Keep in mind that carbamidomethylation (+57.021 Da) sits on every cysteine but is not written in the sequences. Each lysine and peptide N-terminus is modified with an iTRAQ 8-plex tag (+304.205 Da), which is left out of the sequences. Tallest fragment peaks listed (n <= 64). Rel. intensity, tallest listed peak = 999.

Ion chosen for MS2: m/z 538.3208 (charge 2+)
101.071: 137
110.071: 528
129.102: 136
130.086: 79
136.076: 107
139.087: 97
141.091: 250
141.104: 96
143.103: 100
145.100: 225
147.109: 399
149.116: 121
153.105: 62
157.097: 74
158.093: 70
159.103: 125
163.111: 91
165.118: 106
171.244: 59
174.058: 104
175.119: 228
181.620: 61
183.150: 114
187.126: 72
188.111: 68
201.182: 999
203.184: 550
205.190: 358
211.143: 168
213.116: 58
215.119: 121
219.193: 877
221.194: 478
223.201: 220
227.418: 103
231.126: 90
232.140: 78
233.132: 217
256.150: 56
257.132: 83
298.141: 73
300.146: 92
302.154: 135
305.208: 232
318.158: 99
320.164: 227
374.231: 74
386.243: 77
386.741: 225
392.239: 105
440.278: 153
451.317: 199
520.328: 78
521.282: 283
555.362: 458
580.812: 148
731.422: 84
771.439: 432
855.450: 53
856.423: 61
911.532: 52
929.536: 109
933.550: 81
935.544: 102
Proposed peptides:
* SEPLIGR, 0.90
Calculated mass: 1074.6340 Da; Backbone bonds with an ion: 5 of 6; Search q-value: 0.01; Organism: Capra hircus; Precursor neutral mass: 1074.627 Da; Residues whose order the peaks leave open: P3-L4
What each peak is: 158.093 -> y1-NH3, 175.119 -> y1, 232.140 -> y2, 392.239 -> b1, 521.282 -> b2, 555.362 -> y5, 731.422 -> b4

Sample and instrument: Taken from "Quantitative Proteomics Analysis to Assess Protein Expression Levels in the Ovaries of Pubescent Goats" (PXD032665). The sample derives from Capra hircus. Sample conditions: strain: Anhui white goat; material: ovary; itraq mix: prepubertal and pubertal ovaries. enzyme=trypsin. Tandem mass spectra were obtained on Q Exactive HF.